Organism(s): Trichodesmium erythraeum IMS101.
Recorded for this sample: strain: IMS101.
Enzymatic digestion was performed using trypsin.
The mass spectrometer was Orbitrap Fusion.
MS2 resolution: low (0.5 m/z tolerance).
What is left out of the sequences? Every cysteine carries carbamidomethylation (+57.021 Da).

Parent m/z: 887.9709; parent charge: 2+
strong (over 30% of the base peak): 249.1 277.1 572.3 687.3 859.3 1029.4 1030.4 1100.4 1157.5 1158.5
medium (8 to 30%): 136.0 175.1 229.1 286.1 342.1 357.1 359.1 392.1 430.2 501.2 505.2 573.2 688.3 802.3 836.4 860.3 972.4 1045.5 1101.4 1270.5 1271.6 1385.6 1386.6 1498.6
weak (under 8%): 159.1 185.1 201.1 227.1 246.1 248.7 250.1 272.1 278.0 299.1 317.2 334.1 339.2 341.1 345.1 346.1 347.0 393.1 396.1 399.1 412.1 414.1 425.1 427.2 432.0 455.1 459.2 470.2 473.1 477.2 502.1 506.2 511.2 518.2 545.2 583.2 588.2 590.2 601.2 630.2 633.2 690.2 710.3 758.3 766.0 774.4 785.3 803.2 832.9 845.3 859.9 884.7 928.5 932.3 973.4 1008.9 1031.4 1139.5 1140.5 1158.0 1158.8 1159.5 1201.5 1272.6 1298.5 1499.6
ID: YILDLGAGIGDDAAAIAR - 99%
Mods: none | Formula: C78H127N21O26 | Calculated monoisotopic mass: 1773.9261 Da | Explained intensity: 64% | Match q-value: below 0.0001 | Stretches of unproven order: Y1-I2
Fragment ions:
m/z 175.1: y1
m/z 246.1: y2
m/z 359.1: y3
m/z 430.2: y4
m/z 501.2: y5
m/z 572.3: y6
m/z 687.3: y7
m/z 802.3: y8
m/z 859.3: y9
m/z 972.4: y10
m/z 1029.4: y11
m/z 1100.4: y12
m/z 1157.5: y13
m/z 1270.5: y14
m/z 1385.6: y15
m/z 1498.6: y16
m/z 277.1: b2
m/z 505.2: b4
m/z 973.4: b10
m/z 341.1: y3-H2O
m/z 342.1: y3-NH3
m/z 412.1: y4-H2O
m/z 1139.5: y13-H2O
m/z 249.1: a2
m/z 477.2: a4
m/z 590.2: a5
m/z 506.2: b4 13C
m/z 573.2: y6 13C
m/z 688.3: y7 13C
m/z 1030.4: y11 13C
m/z 1101.4: y12 13C
m/z 1271.6: y14 13C
m/z 1386.6: y15 13C
m/z 1499.6: y16 13C